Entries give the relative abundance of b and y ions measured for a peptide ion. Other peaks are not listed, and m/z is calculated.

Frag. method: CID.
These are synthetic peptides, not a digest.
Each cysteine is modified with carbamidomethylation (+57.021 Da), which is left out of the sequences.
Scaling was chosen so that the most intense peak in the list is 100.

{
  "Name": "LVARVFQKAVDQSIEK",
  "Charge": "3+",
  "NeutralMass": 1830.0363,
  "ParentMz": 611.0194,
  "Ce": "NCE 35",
  "productMz": [818.425, 889.463, 814.493, 809.949, 719.357, 507.316, 686.435, 942.588, 509.282, 842.973, 859.483, 556.851, 604.330, 539.366, 1017.557, 440.298, 778.451, 573.312, 471.798, 476.271, 721.909, 276.155, 213.160, 614.364, 696.380, 646.846, 774.431, 678.393, 1013.625, 238.639, 343.721, 389.239, 407.750, 409.716, 445.235, 1112.694, 284.197, 1227.721],
  "abundance": [100, 99, 97, 85, 72, 70, 38, 24, 23, 21, 19, 18, 18, 17, 16, 14, 14, 13, 12, 10, 10, 9, 7, 6, 6, 5, 5, 4, 4, 3, 3, 3, 3, 3, 3, 3, 2, 2],
  "ion": ["y7", "y8", "b7", "y14++", "y6", "b9++", "b6", "b8", "y9++", "b15++", "y15++", "b10++", "y5", "b5", "y9", "b4", "b14++", "y10++", "b8++", "y4", "b13++", "y2", "b2", "b11++", "y12++", "y11++", "y13++", "b12++", "b9", "y4++", "b6++", "y3", "b7++", "y7++", "y8++", "b10", "b3", "b11"]
}

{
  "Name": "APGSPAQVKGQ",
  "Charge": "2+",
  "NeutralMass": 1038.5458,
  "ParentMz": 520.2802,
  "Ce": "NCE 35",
  "productMz": [727.410, 484.762, 313.151, 436.235, 871.463, 332.193, 836.462, 364.208, 708.367, 431.261, 447.246, 481.241, 630.357, 410.203, 814.442, 893.484, 169.097, 226.119, 407.725, 609.299, 204.098, 559.320, 418.735, 968.516],
  "abundance": [100, 75, 30, 21, 20, 16, 16, 15, 14, 13, 11, 10, 9, 8, 8, 8, 6, 6, 6, 6, 5, 4, 3, 2],
  "ion": ["y7", "y10++", "b4", "y9++", "y9", "y3", "b9", "y7++", "b8", "y4", "b10++", "b6", "y6", "b5", "y8", "b10", "b2", "b3", "y8++", "b7", "y2", "y5", "b9++", "y10"]
}

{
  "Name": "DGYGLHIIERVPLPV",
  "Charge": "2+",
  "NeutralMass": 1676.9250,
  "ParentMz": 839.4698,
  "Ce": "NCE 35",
  "productMz": [732.404, 1253.664, 781.956, 922.572, 675.862, 1463.801, 756.367, 1035.656, 780.930, 809.488, 1172.715, 680.445, 627.336, 643.283, 998.494, 869.452, 586.861, 425.276, 1154.595, 671.914, 577.801, 753.446, 506.225, 524.344, 393.140, 1350.716],
  "abundance": [100, 55, 53, 53, 34, 34, 32, 32, 27, 25, 24, 23, 21, 19, 14, 13, 10, 9, 9, 6, 5, 4, 3, 3, 2, 1],
  "ion": ["b13++", "b11", "y14++", "y8", "b12++", "b13", "b7", "y9", "b14++", "y7", "y10", "y6", "b11++", "b6", "b9", "b8", "y10++", "y4", "b10", "y12++", "b10++", "y13++", "b5", "y5", "b4", "b12"]
}

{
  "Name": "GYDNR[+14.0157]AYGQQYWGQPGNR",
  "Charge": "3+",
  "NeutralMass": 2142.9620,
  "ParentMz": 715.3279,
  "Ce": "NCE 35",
  "productMz": [851.374, 443.236, 628.316, 758.834, 665.794, 814.395, 584.263, 977.459, 787.345, 571.295, 854.379, 553.262, 645.802, 1039.459, 1167.518, 407.701, 489.233, 520.233, 691.316, 1330.581, 456.204, 620.279, 911.401, 928.411, 962.446, 1105.517, 727.334, 899.900, 904.932, 985.432, 314.662, 762.853, 847.911],
  "abundance": [100, 83, 54, 47, 46, 37, 19, 18, 13, 9, 9, 7, 6, 6, 6, 5, 5, 4, 4, 4, 3, 3, 3, 3, 3, 3, 2, 2, 2, 2, 1, 1, 1],
  "ion": ["b14++", "y4", "y6", "b12++", "b11++", "y7", "b10++", "y8", "b13++", "y5", "b7", "y9++", "y11++", "b9", "b10", "y7++", "y8++", "b9++", "b6", "b11", "b8++", "b5", "b8", "b16++", "y16++", "y9", "y12++", "b15++", "y15++", "b17++", "y6++", "y13++", "y14++"]
}

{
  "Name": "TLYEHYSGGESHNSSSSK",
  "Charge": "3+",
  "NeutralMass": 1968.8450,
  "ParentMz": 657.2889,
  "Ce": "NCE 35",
  "productMz": [878.364, 732.311, 644.304, 796.832, 609.284, 582.250, 894.399, 417.191, 833.375, 612.762, 663.781, 1137.485, 495.241, 510.223, 807.367, 215.139, 373.675, 738.313, 746.343, 781.829, 912.377, 408.209, 507.245, 569.246, 681.291, 378.202, 538.734, 825.345, 868.861, 934.906, 1163.492, 1224.517, 234.145, 321.177, 476.214, 504.725, 962.417, 1008.442, 1019.439, 1076.460, 1326.556],
  "abundance": [100, 39, 36, 26, 21, 19, 11, 10, 10, 9, 8, 8, 7, 7, 7, 6, 6, 6, 6, 6, 6, 4, 4, 4, 4, 3, 3, 3, 3, 3, 3, 3, 2, 2, 2, 2, 2, 2, 2, 2, 2],
  "ion": ["y16++", "y14++", "b5", "y15++", "y6", "y12++", "b7", "y8++", "y8", "b11++", "y13++", "b10", "y5", "y10++", "b6", "b2", "y7++", "b13++", "y7", "b14++", "b17++", "y4", "b4", "b10++", "b12++", "b3", "y11++", "b15++", "b16++", "y17++", "y12", "b11", "y2", "y3", "b8++", "b9++", "y9", "b9", "y10", "y11", "y13"]
}

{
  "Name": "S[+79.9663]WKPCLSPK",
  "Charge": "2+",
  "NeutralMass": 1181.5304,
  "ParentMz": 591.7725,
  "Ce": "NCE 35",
  "productMz": [701.365, 508.273, 354.085, 415.234, 829.460, 331.198, 482.180, 244.166, 579.233, 444.282, 351.186, 470.193, 852.347, 939.379, 604.312, 1036.432],
  "abundance": [100, 48, 10, 10, 8, 7, 7, 5, 4, 3, 2, 2, 2, 2, 1, 1],
  "ion": ["y6", "y8++", "b2", "y7++", "y7", "y3", "b3", "y2", "b4", "y4", "y6++", "b7++", "b6", "b7", "y5", "b8"]
}

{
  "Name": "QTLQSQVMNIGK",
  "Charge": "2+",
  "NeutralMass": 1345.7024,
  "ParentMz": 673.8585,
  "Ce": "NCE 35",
  "productMz": [876.461, 562.302, 431.261, 661.370, 789.429, 1004.519, 1117.603, 559.305, 204.134, 1143.583, 502.763, 317.218, 916.456, 1200.604, 471.256, 230.114, 343.198, 1030.499, 785.415, 558.288, 609.829, 1218.651, 331.189, 395.218, 686.347],
  "abundance": [100, 68, 48, 43, 32, 27, 27, 25, 20, 20, 18, 15, 15, 15, 12, 10, 10, 10, 8, 7, 7, 5, 3, 3, 2],
  "ion": ["y8", "y5", "y4", "y6", "y7", "y9", "y10", "y10++", "y2", "b10", "y9++", "y3", "b8", "b11", "b4", "b2", "b3", "b9", "b7", "b5", "y11++", "y11", "y6++", "y7++", "b6"]
}

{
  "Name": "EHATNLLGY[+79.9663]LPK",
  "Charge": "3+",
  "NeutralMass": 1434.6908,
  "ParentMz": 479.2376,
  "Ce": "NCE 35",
  "productMz": [657.301, 390.206, 666.321, 385.696, 333.664, 770.385, 329.154, 418.717, 600.279, 553.237, 442.238, 540.232, 357.250, 596.774, 779.405],
  "abundance": [100, 83, 41, 24, 11, 9, 5, 5, 4, 3, 2, 2, 1, 1, 1],
  "ion": ["y5", "b7++", "b6", "y6++", "b6++", "y6", "y5++", "b8++", "y4", "b5", "y7++", "b9++", "y3", "b10++", "b7"]
}

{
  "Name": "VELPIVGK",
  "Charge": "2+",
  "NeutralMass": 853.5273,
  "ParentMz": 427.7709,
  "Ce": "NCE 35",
  "productMz": [626.424, 229.118, 513.340, 342.202, 755.466, 313.715, 204.134, 651.408, 303.203, 552.339],
  "abundance": [100, 63, 47, 18, 10, 7, 3, 3, 2, 1],
  "ion": ["y6", "b2", "y5", "b3", "y7", "y6++", "y2", "b6", "y3", "b5"]
}

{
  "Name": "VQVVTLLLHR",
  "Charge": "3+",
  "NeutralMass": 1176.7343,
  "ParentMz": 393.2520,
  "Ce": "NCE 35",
  "productMz": [475.811, 539.840, 426.271, 228.134, 425.262, 312.178, 327.203, 538.346, 640.403, 175.119, 269.677, 752.478, 753.487, 326.219, 502.319, 527.319, 651.430],
  "abundance": [100, 30, 25, 24, 11, 7, 6, 5, 5, 3, 3, 3, 3, 2, 2, 1, 1],
  "ion": ["y8++", "y9++", "b4", "b2", "y3", "y2", "b3", "y4", "b6", "y1", "y4++", "y6", "b7", "y5++", "b9++", "b5", "y5"]
}